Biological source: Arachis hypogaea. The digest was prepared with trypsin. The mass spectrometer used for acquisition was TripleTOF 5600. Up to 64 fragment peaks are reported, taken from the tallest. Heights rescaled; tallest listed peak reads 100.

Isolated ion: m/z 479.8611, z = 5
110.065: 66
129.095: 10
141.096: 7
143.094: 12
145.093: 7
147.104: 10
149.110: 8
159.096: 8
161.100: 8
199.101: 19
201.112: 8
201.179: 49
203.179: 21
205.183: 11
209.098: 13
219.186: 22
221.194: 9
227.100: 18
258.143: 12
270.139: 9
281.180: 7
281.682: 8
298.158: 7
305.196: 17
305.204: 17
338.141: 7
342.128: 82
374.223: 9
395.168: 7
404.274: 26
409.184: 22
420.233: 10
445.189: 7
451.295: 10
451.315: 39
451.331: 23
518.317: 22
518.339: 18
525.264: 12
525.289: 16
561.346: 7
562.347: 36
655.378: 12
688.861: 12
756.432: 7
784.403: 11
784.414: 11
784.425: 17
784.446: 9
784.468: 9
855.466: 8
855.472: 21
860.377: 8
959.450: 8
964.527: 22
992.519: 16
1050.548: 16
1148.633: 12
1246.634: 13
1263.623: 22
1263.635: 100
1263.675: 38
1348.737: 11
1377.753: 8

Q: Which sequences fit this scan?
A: (+304.21)-VNHEAHGVDIPEDVQK(+304.21)
ID confidence: very high
Close rivals: none

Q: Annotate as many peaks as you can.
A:
ion	m/z
y2-NH3++	281.682
PED internal	342.128
EAHG internal	395.168
b1	404.274
HGVD internal	409.184
y1	451.315
b2	518.317
y2-NH3	562.347
b3	655.378
b10++	688.861
a4	756.432
b4	784.425
b5	855.466
a6	964.527
b6	992.519
b9	1263.635

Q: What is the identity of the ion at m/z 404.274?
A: The signal at m/z 404.274 is annotated b1: the first residue (V), charge 1+.

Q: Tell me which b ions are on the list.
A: b1, b2, b3, b4, b5, b6, b9 and b10.

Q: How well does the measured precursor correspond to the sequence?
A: m/z calculated: 479.8623. Resulting error: -2.6 ppm.